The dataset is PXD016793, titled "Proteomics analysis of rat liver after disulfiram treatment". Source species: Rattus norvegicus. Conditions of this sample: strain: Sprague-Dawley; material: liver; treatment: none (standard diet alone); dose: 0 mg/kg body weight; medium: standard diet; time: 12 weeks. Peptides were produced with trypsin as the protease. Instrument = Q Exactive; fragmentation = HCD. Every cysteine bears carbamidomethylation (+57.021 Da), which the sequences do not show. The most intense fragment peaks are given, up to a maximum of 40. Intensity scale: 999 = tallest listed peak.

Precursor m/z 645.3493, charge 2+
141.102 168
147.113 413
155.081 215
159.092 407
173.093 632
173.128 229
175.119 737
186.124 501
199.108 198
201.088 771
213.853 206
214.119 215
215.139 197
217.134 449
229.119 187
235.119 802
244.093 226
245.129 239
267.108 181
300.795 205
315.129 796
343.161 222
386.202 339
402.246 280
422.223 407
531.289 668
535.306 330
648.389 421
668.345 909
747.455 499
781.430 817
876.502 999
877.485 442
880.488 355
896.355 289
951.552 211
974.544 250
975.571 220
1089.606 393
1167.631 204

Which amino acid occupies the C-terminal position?
The residue is lysine (K).

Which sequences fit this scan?
* AENVEVILTSSK - confident, 99%

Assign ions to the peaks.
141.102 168 ?
147.113 413 y1
155.081 215 ?
159.092 407 ?
173.093 632 a2
173.128 229 ?
175.119 737 ?
186.124 501 ?
199.108 198 ?
201.088 771 b2
213.853 206 ?
214.119 215 ?
215.139 197 ?
217.134 449 ?
229.119 187 ?
235.119 802 ?
244.093 226 ?
245.129 239 ?
267.108 181 ?
300.795 205 ?
315.129 796 b3
343.161 222 int(ENV)
386.202 339 ?
402.246 280 ?
422.223 407 y4
531.289 668 ?
535.306 330 y5
648.389 421 y6
668.345 909 ?
747.455 499 y7
781.430 817 ?
876.502 999 y8
877.485 442 ?
880.488 355 ?
896.355 289 ?
951.552 211 ?
974.544 250 ?
975.571 220 y9
1089.606 393 y10
1167.631 204 ?
Likely co-fragmented peptide: HPEM(ox)ADQAHMPFTNAVIHEVQR [z=4] - 175.119 = y1 | 235.119 = b2 | 402.246 = y3 | 531.289 = y4 | 668.345 = y5 | 781.430 = y6 | 896.355 = b8